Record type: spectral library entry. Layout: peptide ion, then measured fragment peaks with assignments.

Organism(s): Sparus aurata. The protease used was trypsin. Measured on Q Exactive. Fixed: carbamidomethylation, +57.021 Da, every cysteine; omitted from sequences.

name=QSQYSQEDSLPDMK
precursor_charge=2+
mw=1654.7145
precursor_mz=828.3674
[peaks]
> 126.05;312
> 129.10;252 y1-H2O
> 130.09;162 y1-NH3
> 136.07;191 imm. Y
> 138.05;542
> 144.06;151
> 144.33;115
> 147.11;285 y1
> 168.06;191
> 186.07;221
> 198.09;130 b2-H2O
> 204.09;308
> 213.09;211 internal PD
> 216.10;308 b2
> 231.11;134
> 258.09;200
> 278.15;579 y2
> 282.89;136
> 284.12;125
> 309.12;275
> 326.14;159 b3-H2O
> 327.13;405 b3-NH3
> 344.12;139 internal PDM
> 344.15;109 b3
> 442.03;106
> 490.19;123 b4-NH3
> 490.23;999 y4
> 499.32;477
> 603.31;167 y5
> 690.34;130 y6
> 765.37;616
> 785.81;135
> 805.37;175 y7
> 819.86;155
> 934.41;152 y8
> 1149.50;371 y10
> 1158.56;102
> 1159.55;117
> 1312.57;111 y11
> 1313.57;132 y11+i
END
Confidence in the match: 0.99

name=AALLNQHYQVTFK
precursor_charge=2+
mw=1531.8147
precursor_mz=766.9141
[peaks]
> 115.09;206 a2
> 120.08;505 imm. F
> 129.10;674 y1-H2O
> 130.09;368 y1-NH3
> 141.10;241
> 143.08;242 b2
> 147.11;779 y1
> 199.18;277
> 200.10;263
> 201.12;751
> 211.14;187
> 212.10;527
> 215.14;216
> 227.17;241
> 235.12;230
> 256.16;747 b3
> 260.20;245
> 294.18;307 y2
> 297.12;225
> 327.13;267
> 347.17;182
> 395.23;363 y3
> 412.14;533
> 517.30;276
> 535.32;252
> 643.80;242
> 652.31;999
> 686.40;196
> 734.42;304
> 742.41;211
> 785.42;221 y6
> 921.43;183
> 922.48;231 y7
> 971.50;405
> 972.51;492
> 1032.59;190
> 1033.59;559
> 1092.53;266
> 1164.57;310 y9
> 1206.57;304
END
Confidence in the match: 0.99